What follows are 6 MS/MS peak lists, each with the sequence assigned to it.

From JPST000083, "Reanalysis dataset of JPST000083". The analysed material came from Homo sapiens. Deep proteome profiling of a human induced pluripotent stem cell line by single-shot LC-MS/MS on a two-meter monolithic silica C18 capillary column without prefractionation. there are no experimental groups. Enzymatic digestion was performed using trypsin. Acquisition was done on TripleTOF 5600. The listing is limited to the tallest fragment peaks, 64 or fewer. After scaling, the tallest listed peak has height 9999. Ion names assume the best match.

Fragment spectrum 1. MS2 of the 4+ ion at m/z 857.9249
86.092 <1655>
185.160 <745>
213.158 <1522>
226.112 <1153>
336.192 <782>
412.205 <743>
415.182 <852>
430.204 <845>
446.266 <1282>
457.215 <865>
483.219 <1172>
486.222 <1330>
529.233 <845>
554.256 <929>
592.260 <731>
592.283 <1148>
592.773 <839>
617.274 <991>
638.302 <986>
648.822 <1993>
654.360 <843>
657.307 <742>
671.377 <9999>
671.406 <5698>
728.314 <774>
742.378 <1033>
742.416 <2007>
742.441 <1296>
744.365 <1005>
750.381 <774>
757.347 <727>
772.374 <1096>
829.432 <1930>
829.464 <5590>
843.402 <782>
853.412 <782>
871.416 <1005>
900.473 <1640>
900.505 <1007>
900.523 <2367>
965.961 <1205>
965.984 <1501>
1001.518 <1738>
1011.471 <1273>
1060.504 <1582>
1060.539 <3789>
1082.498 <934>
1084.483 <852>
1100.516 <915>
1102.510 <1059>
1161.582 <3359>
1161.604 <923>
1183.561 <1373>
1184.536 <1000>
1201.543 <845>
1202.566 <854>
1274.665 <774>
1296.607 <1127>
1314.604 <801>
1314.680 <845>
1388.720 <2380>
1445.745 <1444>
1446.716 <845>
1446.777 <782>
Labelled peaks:
  446.266 y4+
  671.377 y6+ +PQ
  336.192 y6++
  742.416 y7+ +A
  829.464 y8+ +S
  900.505 y9+ +A
  1060.504 y10+ +C(cam)
  1161.582 y11+ +T
  1274.665 y12+ +L
  1388.720 y14+ +GG
  1445.745 y15+ +G
  965.961 y20++
  213.158 b2+ +VL
  772.374 b7+
  843.402 b8+ +A
  1100.516 b11+ +GEA
  1201.543 b12+ +T
  654.360 y6-NH3+
  750.381 y16-NH3++
  1011.471 b10-H2O+
  1082.498 b11-H2O+
  1183.561 b12-H2O+
  1184.536 b12-NH3+
  1296.607 b13-H2O+
  744.365 a7+
  853.412 parent-H2O++++
  415.182 internal PSTE
  483.219 internal PQAGE
  486.222 internal PSTEA
  554.256 internal PQAGEA
Possible peptides: {"VLSSC(cam)PQAGEATLLAPSTEAGGGLTC(cam)ASAPQGTLR": "90%"}
PTMs: carbamidomethylation on C5 and carbamidomethylation on C26 | Calculated mass: 3427.6712 Da | Backbone bonds with an ion: 16 of 34 | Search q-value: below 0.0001

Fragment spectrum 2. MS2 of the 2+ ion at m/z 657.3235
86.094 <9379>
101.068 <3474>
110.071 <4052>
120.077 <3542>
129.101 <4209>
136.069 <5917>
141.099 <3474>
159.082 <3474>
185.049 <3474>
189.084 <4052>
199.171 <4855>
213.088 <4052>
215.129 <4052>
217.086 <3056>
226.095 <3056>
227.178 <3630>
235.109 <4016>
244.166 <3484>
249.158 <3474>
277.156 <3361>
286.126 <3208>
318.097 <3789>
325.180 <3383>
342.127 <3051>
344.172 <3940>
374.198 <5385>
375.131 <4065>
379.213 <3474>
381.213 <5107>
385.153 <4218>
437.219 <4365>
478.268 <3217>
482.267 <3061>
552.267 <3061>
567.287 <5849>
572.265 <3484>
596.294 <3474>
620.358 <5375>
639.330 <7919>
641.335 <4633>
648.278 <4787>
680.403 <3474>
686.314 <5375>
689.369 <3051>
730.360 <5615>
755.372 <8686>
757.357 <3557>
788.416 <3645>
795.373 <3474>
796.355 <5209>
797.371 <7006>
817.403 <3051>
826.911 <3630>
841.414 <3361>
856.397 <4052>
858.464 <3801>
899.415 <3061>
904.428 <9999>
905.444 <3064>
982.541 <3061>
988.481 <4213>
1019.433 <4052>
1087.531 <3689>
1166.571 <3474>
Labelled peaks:
  639.330 y5+
  841.414 y7+ +MA
  227.178 b2+ +LL
  788.416 b7+
  86.094 imm(L/I)
Possible peptides: {"LLMDMALFM(ox)GR": "85%", "LLMDM(ox)ALFMGR": "5%"}
PTMs: oxidation on M9 | Calculated mass: 1312.6342 Da | Backbone bonds with an ion: 4 of 10 | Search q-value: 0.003

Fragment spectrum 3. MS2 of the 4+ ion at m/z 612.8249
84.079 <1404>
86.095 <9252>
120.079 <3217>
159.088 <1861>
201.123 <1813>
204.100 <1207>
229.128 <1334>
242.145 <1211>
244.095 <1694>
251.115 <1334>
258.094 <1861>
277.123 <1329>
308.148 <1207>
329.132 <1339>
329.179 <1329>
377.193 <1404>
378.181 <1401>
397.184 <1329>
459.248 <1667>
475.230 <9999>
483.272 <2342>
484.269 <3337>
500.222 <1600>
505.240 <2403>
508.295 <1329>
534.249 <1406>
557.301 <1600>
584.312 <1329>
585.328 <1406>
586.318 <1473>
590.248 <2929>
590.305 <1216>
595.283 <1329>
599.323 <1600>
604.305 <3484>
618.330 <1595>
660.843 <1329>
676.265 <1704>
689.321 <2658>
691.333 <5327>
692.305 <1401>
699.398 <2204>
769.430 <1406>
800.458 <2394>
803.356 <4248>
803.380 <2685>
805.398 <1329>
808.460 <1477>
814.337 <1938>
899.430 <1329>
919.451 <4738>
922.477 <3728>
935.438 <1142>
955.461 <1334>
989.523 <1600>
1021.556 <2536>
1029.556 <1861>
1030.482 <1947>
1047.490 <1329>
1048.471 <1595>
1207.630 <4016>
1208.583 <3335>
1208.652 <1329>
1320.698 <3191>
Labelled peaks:
  378.181 y3+ +C(cam)AK
  475.230 y4+ +P
  689.321 y6+ +VD
  803.380 y7+ +N
  1029.556 y9+ +LI
  922.477 b8+
  1021.556 b9+ +V
  1207.630 b11+ +EG
  604.305 b11++
  1320.698 b12+ +L
  660.843 b12++
  201.123 y2-NH3+
  899.430 y8-NH3+
  86.095 imm(L/I)
  120.079 imm(F)
Possible peptides: {"FALNHPELVEGLVLINVDPC(cam)AK": "90%"}
PTMs: carbamidomethylation on C20 | Calculated mass: 2447.2883 Da | Backbone bonds with an ion: 9 of 21 | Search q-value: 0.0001

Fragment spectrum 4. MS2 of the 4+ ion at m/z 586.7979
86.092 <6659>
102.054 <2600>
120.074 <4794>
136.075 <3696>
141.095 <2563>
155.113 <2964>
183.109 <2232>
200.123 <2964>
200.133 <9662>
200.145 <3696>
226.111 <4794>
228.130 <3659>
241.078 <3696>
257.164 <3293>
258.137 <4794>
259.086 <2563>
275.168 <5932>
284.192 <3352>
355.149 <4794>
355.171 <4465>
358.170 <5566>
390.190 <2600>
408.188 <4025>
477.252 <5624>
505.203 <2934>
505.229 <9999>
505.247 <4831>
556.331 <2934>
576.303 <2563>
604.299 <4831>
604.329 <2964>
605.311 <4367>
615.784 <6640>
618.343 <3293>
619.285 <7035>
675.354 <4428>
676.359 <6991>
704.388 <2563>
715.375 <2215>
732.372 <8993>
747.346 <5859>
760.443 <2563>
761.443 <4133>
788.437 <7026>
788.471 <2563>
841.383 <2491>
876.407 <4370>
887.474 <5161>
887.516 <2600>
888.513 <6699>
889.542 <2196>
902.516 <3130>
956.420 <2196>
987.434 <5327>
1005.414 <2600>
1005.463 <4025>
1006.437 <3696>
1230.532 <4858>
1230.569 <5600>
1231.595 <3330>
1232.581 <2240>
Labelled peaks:
  275.168 y2+ +QK
  505.229 y4+ +DD
  747.346 y6+ +EL
  876.407 y7+ +E
  1230.532 y10+ +PQE
  615.784 y10++
  228.130 b2+ +NI
  732.372 b6+
  987.434 y8-H2O+
  408.188 internal PYF
  102.054 imm(E)
  136.075 imm(Y)
Possible peptides: {"NIPPYFVALVPQEEELDDQK": "90%"}
PTMs: none | Calculated mass: 2343.1634 Da | Backbone bonds with an ion: 7 of 19 | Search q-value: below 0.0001

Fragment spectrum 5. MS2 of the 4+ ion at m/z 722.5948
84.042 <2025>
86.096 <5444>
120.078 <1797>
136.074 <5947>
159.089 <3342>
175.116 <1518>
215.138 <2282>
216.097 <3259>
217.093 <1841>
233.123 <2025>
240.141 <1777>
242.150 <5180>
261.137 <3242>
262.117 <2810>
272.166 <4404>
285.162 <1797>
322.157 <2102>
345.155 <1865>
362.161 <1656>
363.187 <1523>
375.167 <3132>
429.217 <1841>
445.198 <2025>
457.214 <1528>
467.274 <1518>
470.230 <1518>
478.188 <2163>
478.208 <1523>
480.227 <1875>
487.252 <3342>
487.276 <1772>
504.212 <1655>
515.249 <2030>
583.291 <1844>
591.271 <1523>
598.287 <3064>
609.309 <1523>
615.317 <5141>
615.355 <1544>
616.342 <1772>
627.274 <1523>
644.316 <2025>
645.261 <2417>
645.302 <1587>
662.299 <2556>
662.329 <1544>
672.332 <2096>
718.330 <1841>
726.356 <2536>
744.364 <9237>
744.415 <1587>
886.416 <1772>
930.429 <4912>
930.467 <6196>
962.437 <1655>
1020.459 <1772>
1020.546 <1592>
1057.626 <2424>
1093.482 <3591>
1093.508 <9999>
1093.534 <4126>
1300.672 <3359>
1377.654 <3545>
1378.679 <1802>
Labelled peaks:
  175.116 y1+ +R
  272.166 y2+ +P
  487.252 y4+ +NT
  615.317 y5+ +Q
  744.364 y6+ +E
  930.429 y7+ +W
  1093.508 y8+ +Y
  1377.654 y11+ +NGI
  262.117 b2+ +FN
  478.188 b4+ +TD
  591.271 b5+ +I
  662.299 b6+ +A
  470.230 y4-NH3+
  598.287 y5-NH3+
  726.356 y6-H2O+
  457.214 y7-NH3++
  345.155 b3-H2O+
  644.316 b6-H2O+
  718.330 parent-NH3++++
  216.097 internal NT
  375.167 internal TC(cam)L
  86.096 imm(L/I)
  120.078 imm(F)
  136.074 imm(Y)
  159.089 imm(W)
Possible peptides: {"FNTDIAPYTTC(cam)LINGIYWEQNTPR": "90%"}
PTMs: carbamidomethylation on C11 | Calculated mass: 2886.3647 Da | Backbone bonds with an ion: 12 of 23 | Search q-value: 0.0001

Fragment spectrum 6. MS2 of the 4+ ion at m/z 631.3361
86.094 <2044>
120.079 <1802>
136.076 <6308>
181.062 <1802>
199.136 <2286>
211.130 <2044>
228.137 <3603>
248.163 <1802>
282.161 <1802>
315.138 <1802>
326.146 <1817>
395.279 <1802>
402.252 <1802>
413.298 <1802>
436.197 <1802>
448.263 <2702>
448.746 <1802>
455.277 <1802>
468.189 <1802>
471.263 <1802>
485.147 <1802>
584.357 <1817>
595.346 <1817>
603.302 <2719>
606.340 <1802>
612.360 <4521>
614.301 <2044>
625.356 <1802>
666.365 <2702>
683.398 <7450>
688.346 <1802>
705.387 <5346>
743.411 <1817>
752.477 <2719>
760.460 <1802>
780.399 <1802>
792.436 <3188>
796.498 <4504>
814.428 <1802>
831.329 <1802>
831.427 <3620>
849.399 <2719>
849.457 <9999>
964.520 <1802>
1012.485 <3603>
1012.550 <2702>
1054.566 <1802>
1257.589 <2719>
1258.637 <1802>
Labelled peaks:
  248.163 y2+ +TK
  705.387 y6+
  1257.589 y11+
  228.137 b2+ +LN
  612.360 b5+ +VWV
  683.398 b6+ +A
  831.427 y8-H2O+
  666.365 b6-NH3+
  136.076 imm(Y)
Possible peptides: {"LNVWVALLNLENMYGSQESLTK": "90%"}
PTMs: none | Calculated mass: 2521.2887 Da | Backbone bonds with an ion: 6 of 21 | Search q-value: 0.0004